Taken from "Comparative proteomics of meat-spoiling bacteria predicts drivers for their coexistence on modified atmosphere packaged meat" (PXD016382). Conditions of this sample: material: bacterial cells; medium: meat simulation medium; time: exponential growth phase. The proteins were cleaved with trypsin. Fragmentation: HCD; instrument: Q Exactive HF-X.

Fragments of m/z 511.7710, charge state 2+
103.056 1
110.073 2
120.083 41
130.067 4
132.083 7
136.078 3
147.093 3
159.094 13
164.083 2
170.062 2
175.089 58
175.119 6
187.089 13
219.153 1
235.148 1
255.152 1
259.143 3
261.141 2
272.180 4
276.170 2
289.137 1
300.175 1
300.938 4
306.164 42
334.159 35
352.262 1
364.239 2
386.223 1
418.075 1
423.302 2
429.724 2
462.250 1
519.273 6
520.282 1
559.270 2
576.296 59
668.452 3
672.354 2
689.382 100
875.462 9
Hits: {"FWLGGWTR": "very high"}
Chemical formula: C51H67N13O10
Monoisotopic mass: 1021.5134 Da
Error: +13.7 ppm
Measured neutral mass: 1021.527 Da
Order not shown by the fragments: none
Fragment ions:
imm. F 120.083
imm. W 159.094
y(1) 175.119
y(2)-NH3 259.143
int(WL-CO) 272.180
y(2) 276.170
int(WL) 300.175
a(2) 306.164
b(2) 334.159
y(7)-NH3++ 429.724
y(3) 462.250
y(4) 519.273
y(5)-NH3 559.270
y(5) 576.296
y(6)-NH3 672.354
y(6) 689.382
y(7) 875.462